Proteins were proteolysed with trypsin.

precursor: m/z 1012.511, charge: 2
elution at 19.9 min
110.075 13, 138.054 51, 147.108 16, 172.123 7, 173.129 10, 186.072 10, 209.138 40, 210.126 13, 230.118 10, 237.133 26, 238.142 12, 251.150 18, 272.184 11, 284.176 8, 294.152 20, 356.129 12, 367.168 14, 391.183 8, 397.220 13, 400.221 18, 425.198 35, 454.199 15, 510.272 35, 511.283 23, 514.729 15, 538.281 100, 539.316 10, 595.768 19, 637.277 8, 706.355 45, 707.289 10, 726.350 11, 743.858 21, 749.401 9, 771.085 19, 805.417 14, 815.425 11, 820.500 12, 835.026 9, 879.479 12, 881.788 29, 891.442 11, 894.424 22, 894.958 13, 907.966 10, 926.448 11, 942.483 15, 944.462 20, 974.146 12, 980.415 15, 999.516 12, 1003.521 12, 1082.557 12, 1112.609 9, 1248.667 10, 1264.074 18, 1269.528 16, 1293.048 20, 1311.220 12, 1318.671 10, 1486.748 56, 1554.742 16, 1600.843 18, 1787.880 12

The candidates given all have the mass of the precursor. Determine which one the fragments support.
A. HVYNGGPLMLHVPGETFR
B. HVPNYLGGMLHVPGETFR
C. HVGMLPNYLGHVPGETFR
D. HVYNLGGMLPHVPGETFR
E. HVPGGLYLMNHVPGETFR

C = HVGMLPNYLGHVPGETFR. In terms of matched b and y ions, the counts are 8 for A, 8 for B, 16 for C, 8 for D and 8 for E.

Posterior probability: 99%
Interpreted peaks: 538.281 (b5), 1486.748 (y13), 706.355 (y6), 209.138 (a2), 425.198 (b4), 237.133 (b2), 894.424 (y16^2), 743.858 (y13^2), 294.152 (b3), 942.483 (y8), 805.417 (y7), 110.075 (a1), 999.516 (y9), 1082.557 (b10), 1003.521 (p-18^2), 1787.880 (y16), 1318.671 (b12), 1112.609 (y10), 749.401 (b7)